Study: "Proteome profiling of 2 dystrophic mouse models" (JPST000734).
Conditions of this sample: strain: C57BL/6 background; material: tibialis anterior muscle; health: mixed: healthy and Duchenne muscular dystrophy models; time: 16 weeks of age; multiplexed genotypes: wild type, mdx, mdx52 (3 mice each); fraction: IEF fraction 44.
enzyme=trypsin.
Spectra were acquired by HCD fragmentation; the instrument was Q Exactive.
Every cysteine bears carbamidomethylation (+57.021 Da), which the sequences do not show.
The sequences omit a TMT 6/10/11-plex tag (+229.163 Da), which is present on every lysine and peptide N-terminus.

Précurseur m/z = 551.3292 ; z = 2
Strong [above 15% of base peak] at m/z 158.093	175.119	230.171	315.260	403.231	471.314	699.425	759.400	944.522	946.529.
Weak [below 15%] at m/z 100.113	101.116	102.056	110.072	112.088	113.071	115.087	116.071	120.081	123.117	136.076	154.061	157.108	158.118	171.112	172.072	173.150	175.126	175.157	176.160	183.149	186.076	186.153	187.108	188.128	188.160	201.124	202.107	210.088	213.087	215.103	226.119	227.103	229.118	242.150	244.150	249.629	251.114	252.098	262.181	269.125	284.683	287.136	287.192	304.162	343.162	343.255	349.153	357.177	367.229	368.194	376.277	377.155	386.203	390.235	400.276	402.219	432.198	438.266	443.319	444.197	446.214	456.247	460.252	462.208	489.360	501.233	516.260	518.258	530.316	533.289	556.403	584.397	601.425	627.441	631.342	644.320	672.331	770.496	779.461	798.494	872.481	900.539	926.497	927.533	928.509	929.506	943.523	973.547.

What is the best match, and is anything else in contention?
#1 LGAIDVER (confidence 99%)

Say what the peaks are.
y1 175.119
b5 699.425
tag ion 230.171
y3 403.231
b3 471.314
y1-NH3 158.093
a1 315.260
y7 759.400
b1 343.255
b4 584.397
b2 400.276
int. ID 229.118
imm. R-NH3 112.088
y2-NH3 287.136
b6 798.494
imm. E 102.056
a3 443.319
b7 927.533
int. ID-CO 201.124
int. DV-CO 187.108
a4 556.403
y2 304.162
y4 518.258
y3-NH3 386.203
int. GAID 357.177
y1-H2O 157.108
int. GAI 242.150
y5 631.342
int. DV 215.103
a6 770.496
y4-NH3 501.233